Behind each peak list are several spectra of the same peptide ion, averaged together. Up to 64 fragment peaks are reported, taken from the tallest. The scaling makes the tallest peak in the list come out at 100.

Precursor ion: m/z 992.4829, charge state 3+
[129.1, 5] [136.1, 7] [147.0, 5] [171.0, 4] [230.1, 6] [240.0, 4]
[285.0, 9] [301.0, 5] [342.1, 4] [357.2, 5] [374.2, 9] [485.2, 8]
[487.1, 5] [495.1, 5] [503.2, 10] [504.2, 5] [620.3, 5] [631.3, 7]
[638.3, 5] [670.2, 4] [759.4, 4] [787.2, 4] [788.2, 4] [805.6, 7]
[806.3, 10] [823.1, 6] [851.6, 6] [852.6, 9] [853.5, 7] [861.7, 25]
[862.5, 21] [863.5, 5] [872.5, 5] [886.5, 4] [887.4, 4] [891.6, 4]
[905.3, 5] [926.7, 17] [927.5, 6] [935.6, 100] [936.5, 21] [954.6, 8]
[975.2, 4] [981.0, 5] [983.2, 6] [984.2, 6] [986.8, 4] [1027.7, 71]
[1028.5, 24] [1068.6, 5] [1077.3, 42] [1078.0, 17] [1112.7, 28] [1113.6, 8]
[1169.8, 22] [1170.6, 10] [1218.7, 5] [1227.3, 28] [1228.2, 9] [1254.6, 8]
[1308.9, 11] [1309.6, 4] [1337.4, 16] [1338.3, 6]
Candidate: GGSTGYDNAVALPAGGRGDEEELQKENIK, 99%
Calculated monoisotopic mass: 2974.4268 Da; Bond coverage: 14 of 28; Order not shown by the fragments: G1-T4, N8-A9, A11-L12, P13-A14, G15-E22, N27-I28
Labelled peaks: y(1)-H2O = 129.1, imm. Y = 136.1, y(1) = 147.0, b(4)-H2O = 285.0, b(5)-H2O = 342.1, y(3)-NH3 = 357.2, y(3) = 374.2, y(4)-H2O = 485.2, y(4) = 503.2, b(7)-H2O = 620.3, y(5) = 631.3, b(7) = 638.3, y(6) = 759.4, b(9)-NH3 = 806.3, y(15)(2+) = 851.6, y(7) = 872.5, b(10)-NH3 = 905.3, y(17)-H2O(2+) = 926.7, y(17)(2+) = 935.6, y(19)(2+) = 1027.7, y(20)(2+) = 1077.3, y(21)(2+) or y(9)-H2O = 1112.7, y(22)(2+) = 1169.8, y(23)(2+) = 1227.3, y(24)(2+) = 1308.9, y(25)(2+) = 1337.4

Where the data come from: The sample derives from Zea mays. The technique used to fragment the peptides was HCD. Low-resolution MS/MS; allow 0.5 m/z on fragment masses.